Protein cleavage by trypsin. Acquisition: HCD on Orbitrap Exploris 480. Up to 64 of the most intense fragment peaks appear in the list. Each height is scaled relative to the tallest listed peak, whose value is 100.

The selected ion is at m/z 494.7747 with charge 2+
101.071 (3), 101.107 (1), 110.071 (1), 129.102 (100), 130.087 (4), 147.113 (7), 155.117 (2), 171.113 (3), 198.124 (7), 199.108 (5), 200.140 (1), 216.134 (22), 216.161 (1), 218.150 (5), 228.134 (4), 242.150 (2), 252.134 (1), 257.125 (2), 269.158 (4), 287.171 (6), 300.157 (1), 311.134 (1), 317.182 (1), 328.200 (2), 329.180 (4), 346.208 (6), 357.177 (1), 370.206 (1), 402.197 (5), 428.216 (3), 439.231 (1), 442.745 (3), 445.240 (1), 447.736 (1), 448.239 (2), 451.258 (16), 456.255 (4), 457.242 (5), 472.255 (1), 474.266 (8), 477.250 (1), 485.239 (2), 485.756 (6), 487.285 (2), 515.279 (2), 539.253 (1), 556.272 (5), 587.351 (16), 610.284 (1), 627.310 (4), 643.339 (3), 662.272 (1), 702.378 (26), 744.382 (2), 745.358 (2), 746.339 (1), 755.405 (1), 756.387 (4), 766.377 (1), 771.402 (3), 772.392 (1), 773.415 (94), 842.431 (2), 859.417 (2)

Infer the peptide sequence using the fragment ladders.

The 2+ precursor at m/z 494.7747 corresponds to a neutral mass of 987.535 Da.

The y ladder begins at 19.018 (water plus a proton) and is read from the C-terminus:
y1 147.113: +128.095 = K
y2 218.150: +71.037 = A
y3 346.208: +128.058 = Q
y4 474.266: +128.058 = Q
y5 587.351: +113.085 = L/I
y6 702.378: +115.027 = D
y7 773.415: +71.037 = A
How far from the last y ion to MH+? 215.13 = possibly K + S

b series, read from the N-terminus, beginning at a proton (1.007):
b2 216.134: +215.127 = possibly K + S
b3 287.171: +71.037 = A
b4 402.197: +115.026 = D
b5 515.279: +113.082 = L/I
b6 643.339: +128.060 = Q
b7 771.402: +128.063 = Q
b8 842.431: +71.029 = A
Final b -> MH+ less water: 128.10 = K

Together the steps give <gap 215.127>ADLQQAK, with each open stretch written as its mass. I and L are not distinguished.

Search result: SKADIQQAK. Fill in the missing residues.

215.127 = SK (calculated 215.127)
Whole peptide: calculated 987.535 Da, measured 987.535.

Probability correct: 0.99
Fragment ions:
ion	m/z
imm. Q	101.071
imm. K	101.107
y1-H2O	129.102
y1-NH3	130.087
y1	147.113
b2-H2O	198.124
b2-NH3	199.108
y2-H2O	200.140
b2	216.134
y2	218.150
IQ internal	242.150
QQ internal	257.125
b3-H2O	269.158
b3	287.171
ADI internal	300.157
y3-H2O	328.200
y3-NH3	329.180
y3	346.208
DIQ internal	357.177
IQQ internal	370.206
b4	402.197
ADIQ internal	428.216
y8-NH3^2+	442.745
y8^2+	451.258
y4-H2O	456.255
y4-NH3	457.242
y4	474.266
DIQQ internal	485.239
a5	487.285
b5	515.279
y5	587.351
b6	643.339
y6	702.378
y7-H2O	755.405
y7-NH3	756.387
b7	771.402
y7	773.415
b8	842.431